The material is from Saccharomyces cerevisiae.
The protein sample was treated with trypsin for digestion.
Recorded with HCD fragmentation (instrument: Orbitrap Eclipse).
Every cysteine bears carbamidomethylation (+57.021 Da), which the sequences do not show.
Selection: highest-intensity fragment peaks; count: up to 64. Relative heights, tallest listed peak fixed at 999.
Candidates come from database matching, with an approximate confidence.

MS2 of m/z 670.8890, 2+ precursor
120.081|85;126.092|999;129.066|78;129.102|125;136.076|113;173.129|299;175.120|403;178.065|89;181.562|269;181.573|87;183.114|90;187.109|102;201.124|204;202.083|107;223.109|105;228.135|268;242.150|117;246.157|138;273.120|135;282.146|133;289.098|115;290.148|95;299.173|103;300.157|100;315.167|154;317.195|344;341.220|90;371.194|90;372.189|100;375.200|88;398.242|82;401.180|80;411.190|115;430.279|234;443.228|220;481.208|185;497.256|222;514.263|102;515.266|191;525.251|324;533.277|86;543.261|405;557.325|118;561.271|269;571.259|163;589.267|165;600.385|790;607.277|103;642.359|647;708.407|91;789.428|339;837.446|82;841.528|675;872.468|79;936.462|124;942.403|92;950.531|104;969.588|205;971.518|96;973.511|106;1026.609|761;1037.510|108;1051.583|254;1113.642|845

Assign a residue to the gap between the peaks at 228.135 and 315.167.
Observed difference: 87.032. Matching residue: serine (S). Residue mass: 87.032.

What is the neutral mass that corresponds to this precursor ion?
1339.763 Da, obtained as 2 × (m/z − 1.00728).

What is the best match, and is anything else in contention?
1. GAVSGQK[+42.0106]AGLIAAR (prob. 0.99)

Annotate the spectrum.
126.092,immonium K(ac)-NH3
129.066,b2
175.120,y1
228.135,b3
242.150,internal-AGL
246.157,y2
273.120,internal-SGQ
299.173,internal-K[+42.0106]AG
315.167,b4
317.195,y3
372.189,b5
430.279,y4
443.228,internal-SGQK[+42.0106]
557.325,y11²⁺
600.385,y6
841.528,y8
969.588,y9
1026.609,y10
1113.642,y11

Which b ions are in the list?
b2, b3, b4 and b5.

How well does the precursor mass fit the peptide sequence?
The error is +4.7 ppm relative to the theoretical m/z of 670.8859.

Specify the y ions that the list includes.
y1, y2, y3, y4, y6, y8, y9, y10 and y11.